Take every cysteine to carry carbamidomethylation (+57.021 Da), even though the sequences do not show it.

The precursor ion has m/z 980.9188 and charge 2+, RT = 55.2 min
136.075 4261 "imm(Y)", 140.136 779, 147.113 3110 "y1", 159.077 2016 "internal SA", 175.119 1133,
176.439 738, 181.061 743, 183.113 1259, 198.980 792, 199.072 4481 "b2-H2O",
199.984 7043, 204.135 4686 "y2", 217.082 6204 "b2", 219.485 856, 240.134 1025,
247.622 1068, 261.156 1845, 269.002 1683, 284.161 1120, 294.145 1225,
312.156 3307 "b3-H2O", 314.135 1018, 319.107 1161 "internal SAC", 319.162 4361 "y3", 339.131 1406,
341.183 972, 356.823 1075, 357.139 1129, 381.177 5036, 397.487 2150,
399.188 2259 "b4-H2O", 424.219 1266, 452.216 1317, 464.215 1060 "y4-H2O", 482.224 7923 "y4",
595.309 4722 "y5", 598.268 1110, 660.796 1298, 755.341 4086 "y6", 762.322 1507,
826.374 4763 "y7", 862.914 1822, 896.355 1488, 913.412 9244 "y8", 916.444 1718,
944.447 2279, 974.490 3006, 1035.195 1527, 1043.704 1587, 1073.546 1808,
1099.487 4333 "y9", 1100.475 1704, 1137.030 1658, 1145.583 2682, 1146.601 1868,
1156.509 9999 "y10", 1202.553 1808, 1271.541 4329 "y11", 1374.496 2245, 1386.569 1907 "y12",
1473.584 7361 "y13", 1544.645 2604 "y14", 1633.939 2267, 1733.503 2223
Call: ESISASDN(+0.98)GWSACLYDGK
Assignment confidence: confident
Could also be: -
PTMs: deamidation on N8
Molecular formula: C82H121N21O33S
Explained intensity: 58%
Cleavages seen: 15 of 17
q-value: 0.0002
Source protein: Kinase, PfkB family (FUT82_03075, A0A0B7GU92)
Neutral mass: 1959.823 Da
Order not fixed by the main ion series: E1-S2, I3-S4

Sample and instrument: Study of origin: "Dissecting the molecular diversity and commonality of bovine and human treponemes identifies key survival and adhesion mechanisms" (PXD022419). Recorded for this sample: organism: Treponema phagedenis; material: cell pellet. The protein sample was treated with trypsin for digestion. The data come from Q Exactive.